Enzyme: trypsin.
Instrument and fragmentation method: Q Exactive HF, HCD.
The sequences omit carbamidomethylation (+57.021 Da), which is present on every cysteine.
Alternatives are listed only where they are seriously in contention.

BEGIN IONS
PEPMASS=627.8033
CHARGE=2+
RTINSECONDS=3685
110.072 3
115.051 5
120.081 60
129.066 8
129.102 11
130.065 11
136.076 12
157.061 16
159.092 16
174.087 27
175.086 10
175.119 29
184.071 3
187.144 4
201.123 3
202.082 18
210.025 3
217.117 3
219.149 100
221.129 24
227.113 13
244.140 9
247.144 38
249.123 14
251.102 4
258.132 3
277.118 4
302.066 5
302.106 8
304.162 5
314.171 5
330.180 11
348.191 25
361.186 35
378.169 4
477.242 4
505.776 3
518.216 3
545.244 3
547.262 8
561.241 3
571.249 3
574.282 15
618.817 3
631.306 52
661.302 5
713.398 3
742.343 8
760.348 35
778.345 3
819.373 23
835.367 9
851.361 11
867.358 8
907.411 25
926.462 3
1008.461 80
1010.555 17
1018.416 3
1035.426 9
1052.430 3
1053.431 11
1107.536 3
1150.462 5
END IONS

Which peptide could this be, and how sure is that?
FVTFEGPEGSGK (0.99)

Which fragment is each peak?
y6	574.282
y7	631.306
y8	760.348
y10	1008.461
y11	1107.536
b2	247.144
b3	348.191
b8	907.411
y1-H2O	129.102
y8-H2O	742.343
b3-H2O	330.180
a2	219.149
GSG-H2O internal	184.071
VT internal	201.123
GSG internal	202.082
TF-CO internal	221.129
TF internal	249.123
FE internal	277.118
TFE internal	378.169
immonium F	120.081

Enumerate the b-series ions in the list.
b2, b3 and b8.

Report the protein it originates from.
Thymidylate kinase (tmk, A0A3Q8CX62, Liquorilactobacillus hordei), residues 5 to 16.